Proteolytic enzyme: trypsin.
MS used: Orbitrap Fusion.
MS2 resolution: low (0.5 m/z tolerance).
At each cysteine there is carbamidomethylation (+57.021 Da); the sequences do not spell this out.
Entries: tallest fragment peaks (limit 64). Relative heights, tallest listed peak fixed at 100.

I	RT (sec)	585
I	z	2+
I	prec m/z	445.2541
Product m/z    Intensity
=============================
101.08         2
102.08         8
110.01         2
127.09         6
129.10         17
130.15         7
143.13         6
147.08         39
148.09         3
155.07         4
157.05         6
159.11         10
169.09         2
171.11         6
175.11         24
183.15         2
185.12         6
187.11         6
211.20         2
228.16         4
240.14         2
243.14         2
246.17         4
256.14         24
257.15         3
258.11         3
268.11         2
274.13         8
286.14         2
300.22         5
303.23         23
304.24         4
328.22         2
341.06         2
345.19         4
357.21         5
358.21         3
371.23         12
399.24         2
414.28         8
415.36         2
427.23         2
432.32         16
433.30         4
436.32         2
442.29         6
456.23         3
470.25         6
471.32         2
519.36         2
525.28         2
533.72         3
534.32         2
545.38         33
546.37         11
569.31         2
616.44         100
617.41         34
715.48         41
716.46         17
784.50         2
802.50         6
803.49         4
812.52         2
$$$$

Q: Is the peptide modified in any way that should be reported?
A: No, nothing to report.

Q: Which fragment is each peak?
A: y6 (616.44); y7 (715.48); a2 or y1 (147.08); y6 isotope (617.41); y5 (545.38); b2 (175.11); b3-H2O (256.14); y3 (303.23); y7 isotope (716.46); y1-H2O (129.10); y4 (432.32); y5 isotope (546.37); y4-H2O (414.28); b3 (274.13); b2-H2O (157.05); y8 (802.50); b4 (345.19); y2-H2O (228.16); y4 isotope (433.30); y8 isotope (803.49); b6-H2O (569.31); p-H2O 2+ (436.32); y4-H2O isotope (415.36); y8-H2O (784.50)

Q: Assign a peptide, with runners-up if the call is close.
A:
1) SSVAIEGVK	0.99

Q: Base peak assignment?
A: The peak at m/z 616.44 is the ion y6, which here means the last 6 residues (AIEGVK), charge 1+.

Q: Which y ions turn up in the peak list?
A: y3, y4, y5, y6, y7 and y8.

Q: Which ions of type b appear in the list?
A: b2, b3 and b4.